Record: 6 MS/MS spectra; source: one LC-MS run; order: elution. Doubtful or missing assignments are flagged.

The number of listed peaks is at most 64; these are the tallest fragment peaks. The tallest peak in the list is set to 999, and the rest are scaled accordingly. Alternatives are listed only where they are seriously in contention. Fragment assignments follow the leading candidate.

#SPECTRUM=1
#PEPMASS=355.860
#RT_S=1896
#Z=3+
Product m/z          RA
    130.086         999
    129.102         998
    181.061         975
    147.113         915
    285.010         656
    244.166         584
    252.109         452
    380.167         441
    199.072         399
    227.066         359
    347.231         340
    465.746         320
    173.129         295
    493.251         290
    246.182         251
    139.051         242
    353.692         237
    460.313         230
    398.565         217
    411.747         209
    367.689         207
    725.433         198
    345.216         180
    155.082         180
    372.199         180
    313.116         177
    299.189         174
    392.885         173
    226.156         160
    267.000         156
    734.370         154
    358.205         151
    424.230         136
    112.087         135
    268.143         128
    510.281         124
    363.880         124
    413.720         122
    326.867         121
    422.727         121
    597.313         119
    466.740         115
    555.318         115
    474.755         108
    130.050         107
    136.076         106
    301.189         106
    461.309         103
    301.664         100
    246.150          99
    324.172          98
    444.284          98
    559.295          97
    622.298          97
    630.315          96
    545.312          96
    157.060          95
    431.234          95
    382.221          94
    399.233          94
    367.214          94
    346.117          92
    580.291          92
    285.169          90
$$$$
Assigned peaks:
y1	147.113
y2	244.166
y3	345.216
y4	444.284
b2	252.109
b3	380.167
b4	493.251
b5	622.298
y1-H2O	129.102
y1-NH3	130.086
y2-H2O	226.156
y5-H2O	555.318
Plausible peptides:
#1 NHQLEVTPK, confident, 99%

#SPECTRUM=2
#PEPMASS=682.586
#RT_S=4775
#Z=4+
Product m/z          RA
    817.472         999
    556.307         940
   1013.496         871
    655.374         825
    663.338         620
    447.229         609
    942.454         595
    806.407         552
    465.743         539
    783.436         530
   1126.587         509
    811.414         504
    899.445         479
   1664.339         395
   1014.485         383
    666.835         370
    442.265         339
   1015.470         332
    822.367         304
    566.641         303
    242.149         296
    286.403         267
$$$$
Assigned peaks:
y4	447.229
y7	811.414
y8	942.454
y9	1013.496
y10	1126.587
y12²⁺	663.338
y15²⁺	806.407
y17²⁺	899.445
b5	556.307
b6	655.374
b7	783.436
b8²⁺	465.743
QL internal	242.149
Plausible peptides:
#1 KENALVQM[+15.9949]ADASQAQLAMNHLSGQR, probable, 90%

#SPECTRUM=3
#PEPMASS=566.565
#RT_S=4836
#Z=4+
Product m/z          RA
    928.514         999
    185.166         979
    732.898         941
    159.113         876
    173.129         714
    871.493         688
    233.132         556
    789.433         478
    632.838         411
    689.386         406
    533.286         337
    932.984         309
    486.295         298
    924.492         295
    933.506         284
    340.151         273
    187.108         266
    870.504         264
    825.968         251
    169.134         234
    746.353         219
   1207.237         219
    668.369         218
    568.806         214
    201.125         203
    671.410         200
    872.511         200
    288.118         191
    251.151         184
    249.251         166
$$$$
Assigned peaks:
y8	928.514
y9²⁺	533.286
y10²⁺	568.806
y11²⁺	632.838
y12²⁺	689.386
y13²⁺	732.898
y14²⁺	789.433
y17²⁺	932.984
b13²⁺	668.369
y17-NH3²⁺	924.492
a2	185.166
SV-CO internal	159.113
LS-CO internal	173.129
SV internal	187.108
LS internal	201.125
DTA internal	288.118
Plausible peptides:
#1 VLSVDTALSIQAHPNKELAEK, probable, 90%

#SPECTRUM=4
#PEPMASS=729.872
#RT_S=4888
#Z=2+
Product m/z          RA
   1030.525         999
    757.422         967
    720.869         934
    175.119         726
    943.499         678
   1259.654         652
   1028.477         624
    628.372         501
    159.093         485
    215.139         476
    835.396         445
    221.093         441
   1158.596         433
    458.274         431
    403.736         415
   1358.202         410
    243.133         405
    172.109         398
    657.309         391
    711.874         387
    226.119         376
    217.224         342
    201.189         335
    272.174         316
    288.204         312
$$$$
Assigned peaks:
y1	175.119
y4	458.274
y6	628.372
y7	757.422
y8	943.499
y9	1030.525
y11	1158.596
y12	1259.654
a2	172.109
parent-H2O²⁺	720.869
imm. W	159.093
Plausible peptides:
#1 QATGASWEGLSPVR, confident, 99%

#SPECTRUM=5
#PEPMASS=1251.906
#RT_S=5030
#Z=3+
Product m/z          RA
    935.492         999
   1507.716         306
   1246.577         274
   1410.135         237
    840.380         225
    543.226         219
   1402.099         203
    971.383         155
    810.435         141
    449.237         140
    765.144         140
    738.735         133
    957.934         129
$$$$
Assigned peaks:
y8	935.492
y14	1507.716
b5	543.226
b9	971.383
b15²⁺	840.380
b26²⁺	1410.135
Plausible peptides:
#1 HGGYQPSDEHKTDLNPDNLQGGDDLDPNYVLSSR, possible, 60%
#2 none of these, possible, 40%

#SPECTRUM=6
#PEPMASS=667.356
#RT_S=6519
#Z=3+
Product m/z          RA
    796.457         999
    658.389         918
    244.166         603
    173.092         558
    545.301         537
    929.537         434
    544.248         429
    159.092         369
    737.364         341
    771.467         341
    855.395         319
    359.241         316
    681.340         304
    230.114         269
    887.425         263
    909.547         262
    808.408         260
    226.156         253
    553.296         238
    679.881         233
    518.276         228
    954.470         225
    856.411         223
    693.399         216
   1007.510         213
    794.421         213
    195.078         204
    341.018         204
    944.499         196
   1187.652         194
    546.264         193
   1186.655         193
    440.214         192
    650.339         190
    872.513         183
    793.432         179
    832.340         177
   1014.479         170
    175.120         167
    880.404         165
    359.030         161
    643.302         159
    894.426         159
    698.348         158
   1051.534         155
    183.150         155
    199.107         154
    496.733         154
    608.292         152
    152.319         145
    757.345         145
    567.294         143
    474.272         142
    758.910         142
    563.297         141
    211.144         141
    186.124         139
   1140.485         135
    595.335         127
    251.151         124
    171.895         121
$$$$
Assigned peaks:
y2	244.166
y7	796.457
y8	909.547
b5	544.248
b6	643.302
b8	855.395
b9	954.470
b10²⁺	546.264
y2-H2O	226.156
PDVQ internal	440.214
PDVQL internal	553.296
Plausible peptides:
#1 VPEM[+15.9949]AVPDVHLPDVQLPK, probable, 90%

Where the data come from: Source organism: Mus musculus. The digest was prepared with trypsin. MS2 spectra: HCD, acquired on Orbitrap Exploris 480.